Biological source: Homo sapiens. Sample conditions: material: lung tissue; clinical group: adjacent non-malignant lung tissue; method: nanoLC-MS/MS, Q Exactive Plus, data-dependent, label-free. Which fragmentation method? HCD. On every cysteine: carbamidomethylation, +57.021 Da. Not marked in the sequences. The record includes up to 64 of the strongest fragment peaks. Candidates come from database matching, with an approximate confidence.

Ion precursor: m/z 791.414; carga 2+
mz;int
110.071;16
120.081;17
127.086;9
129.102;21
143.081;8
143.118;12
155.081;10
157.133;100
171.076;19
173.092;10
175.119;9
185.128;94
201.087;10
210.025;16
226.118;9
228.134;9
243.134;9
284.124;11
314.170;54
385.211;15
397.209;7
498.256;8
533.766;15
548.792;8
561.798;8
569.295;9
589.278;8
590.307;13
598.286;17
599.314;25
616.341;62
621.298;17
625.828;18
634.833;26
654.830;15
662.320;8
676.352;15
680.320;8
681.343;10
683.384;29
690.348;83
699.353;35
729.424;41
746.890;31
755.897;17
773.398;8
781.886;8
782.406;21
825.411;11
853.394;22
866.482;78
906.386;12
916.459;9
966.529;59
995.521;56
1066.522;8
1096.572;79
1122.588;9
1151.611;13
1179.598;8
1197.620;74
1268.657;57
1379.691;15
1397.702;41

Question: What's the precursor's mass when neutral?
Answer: Subtract 1.00728 from the m/z and multiply the result by 2: 1580.813 Da.

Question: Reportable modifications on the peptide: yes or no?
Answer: No, none to report.

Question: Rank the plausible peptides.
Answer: ALEATTEHIRQELA [secure]

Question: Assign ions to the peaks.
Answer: 110.071 (imm(H)), 155.081 (int(AT-H2O)), 157.133 (a2), 173.092 (int(AT)), 185.128 (b2), 201.087 (int(EA)), 243.134 (int(LE)), 314.170 (b3), 385.211 (b4), 548.792 (y9++), 561.798 (b10++), 569.295 (b6-H2O), 590.307 (y10-H2O++), 599.314 (y10++), 616.341 (y5), 625.828 (b11++), 634.833 (y11++), 681.343 (b12-H2O++), 690.348 (b12++), 699.353 (y12++), 729.424 (y6), 746.890 (b13++), 755.897 (y13++), 782.406 (precursor-H2O++), 866.482 (y7), 995.521 (y8), 1096.572 (y9), 1122.588 (b10), 1197.620 (y10), 1268.657 (y11), 1379.691 (b12), 1397.702 (y12)

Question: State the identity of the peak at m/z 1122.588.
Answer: m/z 1122.588 is identified as b10, representing the first 10 residues (ALEATTEHIR), charge 1+.

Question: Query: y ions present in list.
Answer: y5, y6, y7, y8, y9, y10, y11, y12 and y13.

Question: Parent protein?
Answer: Talin-1 (TLN1, Q9Y490), residues 2145 to 2158.

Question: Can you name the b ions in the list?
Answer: b2, b3, b4, b10, b11, b12 and b13.